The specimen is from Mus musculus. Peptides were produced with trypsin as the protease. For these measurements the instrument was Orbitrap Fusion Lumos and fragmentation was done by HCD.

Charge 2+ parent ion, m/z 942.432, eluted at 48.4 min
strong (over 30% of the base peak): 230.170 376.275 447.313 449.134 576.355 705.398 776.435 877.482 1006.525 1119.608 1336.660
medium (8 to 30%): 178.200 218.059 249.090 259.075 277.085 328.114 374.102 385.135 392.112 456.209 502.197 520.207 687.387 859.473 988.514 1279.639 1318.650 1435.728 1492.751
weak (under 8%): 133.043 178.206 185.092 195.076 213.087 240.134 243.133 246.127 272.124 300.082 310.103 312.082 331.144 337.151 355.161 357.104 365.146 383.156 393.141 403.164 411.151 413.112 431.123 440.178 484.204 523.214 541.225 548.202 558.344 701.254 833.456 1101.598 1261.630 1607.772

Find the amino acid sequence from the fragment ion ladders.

Precursor (2+) at m/z 942.432: neutral mass 1882.849 Da.

In the y series, reading runs from the C-terminus and begins at water plus a proton (19.018):
y1 376.275: +357.257 = K(+229.16)
y2 447.313: +71.038 = A
y3 576.355: +129.042 = E
y4 705.398: +129.043 = E
y5 776.435: +71.037 = A
y6 877.482: +101.047 = T
y7 1006.525: +129.043 = E
y8 1119.608: +113.083 = L/I
y9 1279.639: +160.031 = C(+57.02)
y10 1336.660: +57.021 = G
y11 1435.728: +99.068 = V
y12 1492.751: +57.023 = G
y13 1607.772: +115.021 = D
Gap from the last y ion to MH+: 276.08 = a gap that could be E + M(+15.99)

b series read N-terminus first; origin at a proton (1.007):
b2 277.085: +276.078 = a gap that could be E + M(+15.99)
b3 392.112: +115.027 = D
b4 449.134: +57.022 = G
b5 548.202: +99.068 = V

These steps get as far as [276.078 Da]DGVGC(+57.02)LETAEEAK(+229.16), leaving the gaps open. Read L as L or I.

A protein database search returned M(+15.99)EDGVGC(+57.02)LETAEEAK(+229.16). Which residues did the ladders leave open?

276.078 = M(+15.99)E (calculated 276.078)
The peptide's calculated mass is 1882.849 Da.

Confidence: near certain, 99%
Peaks accounted for: 1336.660: y_10+, 877.482: y_6+, 1006.525: y_7+, 776.435: y_5+, 447.313: y_2+, 1119.608: y_8+, 376.275: y_1+, 705.398: y_4+, 576.355: y_3+, 230.170: intact tag, 449.134: b_4+, 520.207: a_5+, 1279.639: y_9+, 277.085: b_2+, 988.514: y_7-H2O+, 392.112: b_3+, 1318.650: y_10-H2O+, 249.090: a_2+, 385.135: b_4-CH4SO+, 259.075: b_2-H2O+, 374.102: b_3-H2O+, 1492.751: y_12+, 328.114: b_3-CH4SO+, 859.473: y_6-H2O+, 687.387: y_4-H2O+, 1435.728: y_11+, 218.059: internal-GC(+57.02), 213.087: b_2-CH4SO+, 548.202: b_5+, 558.344: y_3-H2O+, 1101.598: y_8-H2O+, 484.204: b_5-CH4SO+, 1261.630: y_9-H2O+, 331.144: internal-GC(+57.02)L, 272.124: internal-DGV, 243.133: internal-LE, 541.225: b_6-CH4SO+, 133.043: imm C(cam), 403.164: internal-C(+57.02)LE, 1607.772: y_13+, 431.123: b_4-H2O+, 701.254: b_7-CH4SO+